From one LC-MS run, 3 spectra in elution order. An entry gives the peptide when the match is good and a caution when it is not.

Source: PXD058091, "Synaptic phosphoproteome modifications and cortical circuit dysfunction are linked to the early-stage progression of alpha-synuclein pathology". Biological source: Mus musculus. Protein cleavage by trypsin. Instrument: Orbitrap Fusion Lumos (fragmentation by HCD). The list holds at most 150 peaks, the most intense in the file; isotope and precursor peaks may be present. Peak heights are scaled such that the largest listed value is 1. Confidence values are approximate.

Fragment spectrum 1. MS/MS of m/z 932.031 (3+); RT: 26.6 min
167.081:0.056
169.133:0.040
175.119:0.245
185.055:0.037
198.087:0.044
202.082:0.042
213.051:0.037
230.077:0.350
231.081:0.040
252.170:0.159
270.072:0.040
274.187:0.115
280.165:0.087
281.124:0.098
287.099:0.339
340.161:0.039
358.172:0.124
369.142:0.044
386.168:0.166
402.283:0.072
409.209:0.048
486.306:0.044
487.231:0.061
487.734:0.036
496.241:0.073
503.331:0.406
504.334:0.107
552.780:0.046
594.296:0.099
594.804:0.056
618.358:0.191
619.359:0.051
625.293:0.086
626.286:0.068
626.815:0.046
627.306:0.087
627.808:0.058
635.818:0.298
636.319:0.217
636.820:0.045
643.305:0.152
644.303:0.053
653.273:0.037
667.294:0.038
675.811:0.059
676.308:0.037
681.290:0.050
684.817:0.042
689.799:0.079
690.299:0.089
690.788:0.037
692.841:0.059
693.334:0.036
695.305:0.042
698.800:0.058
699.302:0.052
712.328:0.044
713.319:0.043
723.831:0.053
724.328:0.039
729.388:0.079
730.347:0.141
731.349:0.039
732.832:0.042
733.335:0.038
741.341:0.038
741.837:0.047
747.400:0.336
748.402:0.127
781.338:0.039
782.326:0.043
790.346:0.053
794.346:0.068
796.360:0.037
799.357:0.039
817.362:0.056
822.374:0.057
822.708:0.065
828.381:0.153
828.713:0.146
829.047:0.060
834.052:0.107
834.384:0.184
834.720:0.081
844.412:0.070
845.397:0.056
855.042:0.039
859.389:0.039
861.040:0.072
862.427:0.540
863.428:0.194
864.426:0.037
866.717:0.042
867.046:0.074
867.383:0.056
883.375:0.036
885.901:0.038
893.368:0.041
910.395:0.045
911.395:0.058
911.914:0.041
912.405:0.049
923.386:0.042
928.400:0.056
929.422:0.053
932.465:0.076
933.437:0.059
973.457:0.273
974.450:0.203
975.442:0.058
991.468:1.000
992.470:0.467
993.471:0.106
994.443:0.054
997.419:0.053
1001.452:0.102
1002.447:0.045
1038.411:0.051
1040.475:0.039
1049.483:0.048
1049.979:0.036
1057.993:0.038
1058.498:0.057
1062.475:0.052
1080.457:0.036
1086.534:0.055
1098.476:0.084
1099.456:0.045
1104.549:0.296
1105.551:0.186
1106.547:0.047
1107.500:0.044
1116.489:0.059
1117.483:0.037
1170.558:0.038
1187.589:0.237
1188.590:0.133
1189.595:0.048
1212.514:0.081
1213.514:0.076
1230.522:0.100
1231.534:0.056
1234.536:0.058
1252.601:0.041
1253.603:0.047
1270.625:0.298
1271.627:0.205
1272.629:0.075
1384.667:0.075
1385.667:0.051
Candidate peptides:
#1 NDGVKESSES[+79.9663]TNT[+79.9663]T[+79.9663]IEDEDTKVR (0.45)
#2 NDGVKESS[+79.9663]ESTNT[+79.9663]T[+79.9663]IEDEDTKVR (0.20)
#3 NDGVKESSEST[+79.9663]NT[+79.9663]T[+79.9663]IEDEDTKVR (0.20)
Positional isomers that this scan does not fully resolve.
Peak identities for the leading candidate: [(991.468, "y8"), (862.427, "y7"), (992.470, "y8 13C"), (503.331, "y4"), (230.077, "b2"), (287.099, "b3"), (747.400, "y6"), (1104.549, "y9"), (973.457, "y8-H2O"), (175.119, "y1"), (1187.589, "y10-H3PO4"), (863.428, "y7 13C"), (618.358, "y5"), (1105.551, "y9 13C"), (386.168, "b4"), (252.170, "y4++"), (643.305, "b6"), (1188.590, "y10-H3PO4 13C"), (748.402, "y6 13C"), (358.172, "a4"), (274.187, "y2"), (504.334, "y4 13C"), (993.471, "y8 13C2"), (1230.522, "b12-H3PO4"), (594.296, "y10-H3PO4++"), (625.293, "b6-H2O"), (729.388, "y6-H2O"), (496.241, "y8++"), (402.283, "y3"), (844.412, "y7-H2O"), (487.231, "y8-H2O++"), (1116.489, "b11-H3PO4"), (594.804, "y10-H3PO4++ 13C"), (817.362, "b8"), (928.400, "b9-H2O"), (845.397, "y7-NH3"), (1231.534, "b12-H3PO4 13C"), (1086.534, "y9-H2O"), (644.303, "b6 13C"), (619.359, "y5 13C"), (1189.595, "y10-H3PO4 13C2"), (1106.547, "y9 13C2"), (552.780, "y9++"), (712.328, "b7-H2O"), (486.306, "y4-NH3"), (369.142, "b4-NH3"), (202.082, "a2"), (270.072, "b3-NH3"), (231.081, "b2 13C"), (799.357, "b8-H2O"), (864.426, "y7 13C2"), (213.051, "b2-NH3"), (1117.483, "b11-H3PO4 13C"), (487.734, "y8-H2O++ 13C")]

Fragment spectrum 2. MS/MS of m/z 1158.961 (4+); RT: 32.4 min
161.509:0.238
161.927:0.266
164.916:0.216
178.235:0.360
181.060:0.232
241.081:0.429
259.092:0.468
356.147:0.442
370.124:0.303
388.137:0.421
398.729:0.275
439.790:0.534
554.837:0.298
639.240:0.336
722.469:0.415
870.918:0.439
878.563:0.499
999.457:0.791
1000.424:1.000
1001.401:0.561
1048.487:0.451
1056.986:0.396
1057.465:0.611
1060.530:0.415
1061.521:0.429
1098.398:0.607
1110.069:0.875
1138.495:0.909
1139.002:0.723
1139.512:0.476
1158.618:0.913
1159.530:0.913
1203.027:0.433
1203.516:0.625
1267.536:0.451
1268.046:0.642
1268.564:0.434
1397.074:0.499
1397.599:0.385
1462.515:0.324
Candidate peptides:
#1 S[+79.9663]AAGSEKEEEPEEEEEEEEEYDEEEEEEDDDRPPKKPR isolated at M+1 (0.35)
#2 SAAGS[+79.9663]EKEEEPEEEEEEEEEYDEEEEEEDDDRPPKKPR isolated at M+1 (0.25)
Positional isomers that this scan does not fully resolve.
Peak identities for the leading candidate: [(1000.424, "b10-H3PO4"), (1138.495, "y18++"), (999.457, "y16++"), (1139.002, "y18++ 13C"), (1268.046, "y20++ 13C"), (1098.398, "b10"), (439.790, "y7++"), (878.563, "y7"), (1139.512, "y18++ 13C2"), (259.092, "internal EE"), (1267.536, "y20++"), (356.147, "internal EEP"), (1203.027, "y19++"), (241.081, "internal EE-H2O"), (388.137, "internal EEE"), (722.469, "y6"), (1056.986, "y17++"), (370.124, "internal EEE-H2O")]

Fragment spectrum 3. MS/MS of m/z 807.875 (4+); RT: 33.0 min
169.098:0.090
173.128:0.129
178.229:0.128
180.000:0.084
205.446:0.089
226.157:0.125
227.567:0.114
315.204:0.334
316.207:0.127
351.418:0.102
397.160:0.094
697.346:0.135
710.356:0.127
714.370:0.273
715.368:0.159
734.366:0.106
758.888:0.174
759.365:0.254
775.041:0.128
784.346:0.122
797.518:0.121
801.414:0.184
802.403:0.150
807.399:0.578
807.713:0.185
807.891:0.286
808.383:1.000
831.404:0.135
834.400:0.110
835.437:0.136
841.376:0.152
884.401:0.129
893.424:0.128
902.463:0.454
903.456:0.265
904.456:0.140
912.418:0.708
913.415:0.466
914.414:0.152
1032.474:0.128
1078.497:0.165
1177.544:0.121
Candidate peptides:
#1 KPGNNEGSGAPS[+79.9663]PLSKSS[+79.9663]PATTVTSPNSTPAK isolated at M+2 (0.35)
#2 KPGNNEGSGAPS[+79.9663]PLSKS[+79.9663]SPATTVTSPNSTPAK isolated at M+2 (0.10)
#3 KPGNNEGSGAPS[+79.9663]PLS[+79.9663]KSSPATTVTSPNSTPAK isolated at M+2 (0.05)
#4 KPGNNEGSGAPSPLS[+79.9663]KSS[+79.9663]PATTVTSPNSTPAK isolated at M+2 (0.05)
Positional isomers that this scan does not fully resolve.
Peak identities for the leading candidate: [(912.418, "b10"), (913.415, "b10 13C"), (902.463, "y9"), (315.204, "y3"), (714.370, "y7"), (801.414, "y8"), (1078.497, "b12-H3PO4"), (715.368, "y7 13C"), (914.414, "b10 13C2"), (841.376, "b9"), (697.346, "y7-NH3"), (316.207, "y3 13C"), (226.157, "b2"), (784.346, "b8"), (169.098, "internal AP")]